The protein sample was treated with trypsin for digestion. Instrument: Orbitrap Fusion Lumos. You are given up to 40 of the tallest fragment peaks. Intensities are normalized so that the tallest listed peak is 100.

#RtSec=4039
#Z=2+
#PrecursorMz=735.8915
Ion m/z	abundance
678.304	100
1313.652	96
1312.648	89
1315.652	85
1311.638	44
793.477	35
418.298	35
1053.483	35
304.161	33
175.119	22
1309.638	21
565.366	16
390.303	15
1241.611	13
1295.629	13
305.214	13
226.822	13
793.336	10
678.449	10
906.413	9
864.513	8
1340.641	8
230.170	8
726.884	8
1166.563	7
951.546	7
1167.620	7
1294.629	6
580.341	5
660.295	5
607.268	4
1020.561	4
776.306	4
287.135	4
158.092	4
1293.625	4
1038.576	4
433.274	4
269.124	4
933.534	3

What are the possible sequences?
[+304.2071]-IFLDASSEER
Estimated confidence: 99%

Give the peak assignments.
158.09 [y1-17] | 175.12 [y1] | 287.14 [y2-17] | 304.16 [y2] | 305.21 [tag ion] | 390.30 [a1] | 418.30 [b1] | 565.37 [b2] | 607.27 [y5] | 660.30 [y6-18] | 678.30 [y6] | 678.45 [b3] | 726.88 [precursor-18(2+)] | 776.31 [y7-17] | 793.34 [y7] | 793.48 [b4] | 864.51 [b5] | 906.41 [y8] | 933.53 [b6-18] | 951.55 [b6] | 1020.56 [b7-18] | 1038.58 [b7] | 1053.48 [y9] | 1167.62 [b8]

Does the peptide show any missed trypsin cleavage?
It has none.

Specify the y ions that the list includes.
y1, y2, y5, y6, y7, y8 and y9.

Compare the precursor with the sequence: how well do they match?
Expected m/z 735.8916; deviation -0.1 ppm.